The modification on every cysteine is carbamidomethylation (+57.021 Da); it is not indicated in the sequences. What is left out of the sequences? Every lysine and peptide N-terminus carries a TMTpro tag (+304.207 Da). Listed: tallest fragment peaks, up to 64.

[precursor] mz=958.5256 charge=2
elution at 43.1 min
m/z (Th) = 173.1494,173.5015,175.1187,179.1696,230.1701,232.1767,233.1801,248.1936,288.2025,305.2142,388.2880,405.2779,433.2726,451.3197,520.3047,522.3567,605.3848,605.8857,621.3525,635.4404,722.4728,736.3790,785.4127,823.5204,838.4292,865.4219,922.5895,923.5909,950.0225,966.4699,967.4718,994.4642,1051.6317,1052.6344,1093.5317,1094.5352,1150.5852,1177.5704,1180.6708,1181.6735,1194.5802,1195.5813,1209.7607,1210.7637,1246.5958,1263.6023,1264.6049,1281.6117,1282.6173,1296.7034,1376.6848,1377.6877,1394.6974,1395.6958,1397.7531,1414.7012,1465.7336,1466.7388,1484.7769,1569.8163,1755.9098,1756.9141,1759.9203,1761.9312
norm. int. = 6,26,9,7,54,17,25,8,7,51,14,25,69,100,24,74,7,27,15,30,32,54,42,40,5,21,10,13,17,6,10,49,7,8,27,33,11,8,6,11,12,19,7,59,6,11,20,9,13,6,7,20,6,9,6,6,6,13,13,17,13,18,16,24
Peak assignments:
- cleaved tag, 305.2142
- a_1, 405.2779
- b_1, 433.2726
- y_1, 451.3197
- b_2, 520.3047
- y_2, 522.3567
- b_3, 621.3525
- y_3, 635.4404
- y_4, 722.4728
- b_4, 736.3790
- y_5, 823.5204
- b_5, 865.4219
- y_6, 922.5895
- a_6, 966.4699
- b_6, 994.4642
- y_7, 1051.6317
- y_7 M+1, 1052.6344
- b_7, 1093.5317
- b_7 M+1, 1094.5352
- y_8, 1180.6708
- b_8, 1194.5802
- b_9-H2O, 1263.6023
- b_9, 1281.6117
- b_9 M+1, 1282.6173
- b_10-H2O, 1376.6848
- b_10, 1394.6974
- b_10 M+1, 1395.6958
- b_11, 1465.7336
Best hit: QSTDEEVTSLAK
Match confidence: very strong
Mods: only the fixed ones
Chemical formula: C69[13C]14H140N16[15N]4O30
Theoretical neutral mass: 1915.0395 Da
Bond coverage: 11 of 11
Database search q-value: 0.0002
Protein: Transcription elongation factor A protein 1 (Tcea1, Q4KLL0)
Residues: 56-67

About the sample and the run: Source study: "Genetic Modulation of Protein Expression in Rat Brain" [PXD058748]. The sample originates from Rattus norvegicus. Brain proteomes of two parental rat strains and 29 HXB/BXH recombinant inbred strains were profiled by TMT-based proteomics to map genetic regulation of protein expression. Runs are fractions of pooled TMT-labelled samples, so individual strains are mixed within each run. The sample: material: whole brain. The protease used was trypsin. The measurements used Orbitrap Fusion as the mass spectrometer and HCD for fragmentation.